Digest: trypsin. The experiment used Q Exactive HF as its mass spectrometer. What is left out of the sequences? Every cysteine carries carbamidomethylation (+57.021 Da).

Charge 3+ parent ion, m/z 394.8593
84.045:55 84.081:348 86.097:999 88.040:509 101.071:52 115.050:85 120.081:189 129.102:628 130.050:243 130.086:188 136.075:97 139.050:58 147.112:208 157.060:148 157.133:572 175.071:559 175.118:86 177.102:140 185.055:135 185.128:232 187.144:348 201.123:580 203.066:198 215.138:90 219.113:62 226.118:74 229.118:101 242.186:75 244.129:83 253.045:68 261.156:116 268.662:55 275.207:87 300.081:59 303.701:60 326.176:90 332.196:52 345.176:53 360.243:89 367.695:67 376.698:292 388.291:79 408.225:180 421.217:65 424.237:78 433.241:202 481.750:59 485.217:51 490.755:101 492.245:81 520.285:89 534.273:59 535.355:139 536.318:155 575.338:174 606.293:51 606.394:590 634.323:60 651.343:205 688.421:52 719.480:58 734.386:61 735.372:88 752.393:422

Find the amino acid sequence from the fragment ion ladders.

Precursor m/z = 394.8593, charge = 3+, neutral mass = 1181.556 Da.

Start at 19.018 (water plus a proton) and follow the y series from the C-terminus:
y1 147.112: +128.094 = K
y2 261.156: +114.044 = N
y3 408.225: +147.069 = F
y4 536.318: +128.093 = K
y5 651.343: +115.025 = D
y6 752.393: +101.050 = T
From the last y ion up to MH+: 430.17 = a gap that this step does not resolve

These singly charged ions give only part of the sequence: [gap 430.17]TDKFNK.

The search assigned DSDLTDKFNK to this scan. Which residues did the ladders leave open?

Gap 430.17 -> DSDL (430.170)
Its calculated mass is 1181.556 Da, and the precursor gives 1181.556.

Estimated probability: 0.99
Annotation:
84.081	K-NH3 immonium
86.097	L/I immonium
88.040	a1
120.081	F immonium
129.102	y1-H2O
130.086	y1-NH3
147.112	y1
175.071	a2
185.055	b2-H2O
187.144	int. LT-CO
201.123	int. DL-CO
203.066	b2
215.138	int. LT
229.118	int. DL
244.129	y2-NH3
261.156	y2
268.662	y4^2
300.081	b3-H2O
326.176	y5^2
345.176	int. TDK
367.695	y6-H2O^2
376.698	y6^2
408.225	y3
424.237	y7-H2O^2
433.241	y7^2
481.750	y8-H2O^2
490.755	y8^2
492.245	int. TDKF
534.273	y9^2
536.318	y4
634.323	y5-NH3
651.343	y5
734.386	y6-H2O
735.372	y6-NH3
752.393	y6
Likely interfering peptide: ALAFLKK (2+, m/z 395.76): b2 185.128, y2 275.207, y3 388.291, y4 535.355, y5 606.394, y6 719.480